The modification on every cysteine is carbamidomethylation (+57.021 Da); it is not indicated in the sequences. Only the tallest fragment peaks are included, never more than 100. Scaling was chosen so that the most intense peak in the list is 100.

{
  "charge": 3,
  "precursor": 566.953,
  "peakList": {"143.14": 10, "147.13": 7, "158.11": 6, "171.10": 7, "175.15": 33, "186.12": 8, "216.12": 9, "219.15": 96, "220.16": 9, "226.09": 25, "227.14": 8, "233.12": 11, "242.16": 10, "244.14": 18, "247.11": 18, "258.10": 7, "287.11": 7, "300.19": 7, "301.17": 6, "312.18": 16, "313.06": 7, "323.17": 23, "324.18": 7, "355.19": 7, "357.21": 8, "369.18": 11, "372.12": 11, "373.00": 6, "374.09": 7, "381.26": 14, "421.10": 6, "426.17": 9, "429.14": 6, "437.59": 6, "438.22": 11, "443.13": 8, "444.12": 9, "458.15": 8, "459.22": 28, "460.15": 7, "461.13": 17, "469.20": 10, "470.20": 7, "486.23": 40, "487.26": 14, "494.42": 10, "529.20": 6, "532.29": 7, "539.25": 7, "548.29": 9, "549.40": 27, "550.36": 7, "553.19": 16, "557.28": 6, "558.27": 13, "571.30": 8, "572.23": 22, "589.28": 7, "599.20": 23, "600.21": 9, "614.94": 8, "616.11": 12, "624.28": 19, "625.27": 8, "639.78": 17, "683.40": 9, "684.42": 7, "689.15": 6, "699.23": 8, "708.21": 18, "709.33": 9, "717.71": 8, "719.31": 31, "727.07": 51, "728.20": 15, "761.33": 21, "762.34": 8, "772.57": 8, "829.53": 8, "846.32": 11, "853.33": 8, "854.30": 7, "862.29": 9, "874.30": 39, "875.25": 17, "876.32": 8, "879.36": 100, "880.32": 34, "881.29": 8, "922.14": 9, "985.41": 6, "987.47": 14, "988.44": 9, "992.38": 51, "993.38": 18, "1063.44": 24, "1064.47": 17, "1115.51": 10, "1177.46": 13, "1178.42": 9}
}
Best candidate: FVSSTNAICFLFHR
Confidence: 0.99
PTMs: only the fixed ones; Matched intensity: 43%; Backbone bonds with an ion: 12 of 13; Neutral mass: 1697.837 Da; Residues the ladder does not order: F1-V2
What each peak is:
| m/z | ion |
|---|---|
| 175.15 | y1 +R |
| 312.18 | y2 +H |
| 459.22 | y3 +F |
| 572.23 | y4 +L |
| 719.31 | y5 +F |
| 879.36 | y6 +C |
| 992.38 | y7 +I |
| 1063.44 | y8 +A |
| 532.29 | y8^2+ |
| 1177.46 | y9 +N |
| 589.28 | y9^2+ |
| 639.78 | y10^2+ +T |
| 683.40 | y11^2+ +S |
| 727.07 | y12^2+ +S |
| 247.11 | b2 +FV |
| 421.10 | b4 +SS |
| 158.11 | y1-NH3 |
| 862.29 | y6-NH3 |
| 219.15 | a2 |
| 460.15 | y3 isotope |
| 880.32 | y6 isotope |
| 993.38 | y7 isotope |
| 1064.47 | y8 isotope |
| 1178.42 | y9 isotope |

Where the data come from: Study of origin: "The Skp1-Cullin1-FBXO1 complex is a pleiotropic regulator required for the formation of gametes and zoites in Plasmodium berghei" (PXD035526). Sample origin: Plasmodium berghei anka. Formaldehyde-fixed parasites lysed in RIPA, anti-HA magnetic bead immunoprecipitation, on-bead urea reduction/alkylation and trypsin digestion, C18 desalting; nanoLC-ESI-MS/MS DDA on Q Exactive Plus or Orbitrap Fusion Lumos, 90 min C18 gradient. Conditions of this sample: strain: ANKA; extract: anti-HA co-immunoprecipitation. Fragment masses are of low resolution, good to about 0.5 m/z.